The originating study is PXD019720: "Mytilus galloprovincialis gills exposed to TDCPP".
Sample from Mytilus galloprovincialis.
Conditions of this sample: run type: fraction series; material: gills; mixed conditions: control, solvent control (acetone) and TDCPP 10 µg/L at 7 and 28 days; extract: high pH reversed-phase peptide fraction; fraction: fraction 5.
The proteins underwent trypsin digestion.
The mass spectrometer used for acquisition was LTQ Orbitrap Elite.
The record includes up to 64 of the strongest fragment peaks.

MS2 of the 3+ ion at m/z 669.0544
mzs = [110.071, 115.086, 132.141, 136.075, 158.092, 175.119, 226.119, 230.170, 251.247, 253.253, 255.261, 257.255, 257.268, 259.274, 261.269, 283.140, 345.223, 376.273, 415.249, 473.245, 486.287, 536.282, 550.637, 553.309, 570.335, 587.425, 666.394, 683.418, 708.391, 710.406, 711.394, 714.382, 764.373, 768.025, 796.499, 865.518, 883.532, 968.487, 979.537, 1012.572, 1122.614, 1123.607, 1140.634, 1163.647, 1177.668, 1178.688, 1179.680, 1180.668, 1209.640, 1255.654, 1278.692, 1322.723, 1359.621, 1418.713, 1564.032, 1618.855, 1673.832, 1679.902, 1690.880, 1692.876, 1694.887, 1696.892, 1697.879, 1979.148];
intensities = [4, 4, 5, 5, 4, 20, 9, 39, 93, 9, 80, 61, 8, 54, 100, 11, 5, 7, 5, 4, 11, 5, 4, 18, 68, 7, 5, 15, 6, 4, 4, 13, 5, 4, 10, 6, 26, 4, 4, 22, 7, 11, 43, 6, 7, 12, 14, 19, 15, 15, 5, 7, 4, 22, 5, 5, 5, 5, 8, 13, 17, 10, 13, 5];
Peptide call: [TMT6plex]-K[TMT6plex]YDQESIIPQGIR [secure, 99%]
Modified residues: a TMT 6/10/11-plex tag on the N-terminus and a TMT 6/10/11-plex tag on K1; Chemical formula: C84[13C]8H151N21[15N]2O26; Monoisotopic mass: 2004.1410 Da; Intensity explained: 37%; Protein match: Sperm-associated antigen 17 (MGAL_10B059837, A0A8B6EU46); Location: 1711-1723; Stretches of unproven order: P9-Q10, G11-I12
Labelled peaks: y(1) +R = 175.119; y(3) +GI = 345.223; y(5) +PQ = 570.335; y(6) +I = 683.418; y(7) +I = 796.499; y(8) +S = 883.532; y(9) +E = 1012.572; y(10) +Q = 1140.634; y(11) +D = 1255.654; y(12) +Y = 1418.713; b(1) +[TMT6plex]-K[TMT6plex] = 587.425; b(3) +YD = 865.518; b(5) +QE = 1122.614; b(6) +S = 1209.640; b(7) +I = 1322.723; y(1)-NH3 = 158.092; y(5)-NH3 = 553.309; y(6)-NH3 = 666.394; y(10)-NH3 = 1123.607; internal PQG = 283.140; imm. Y = 136.075; cleaved tag = 230.170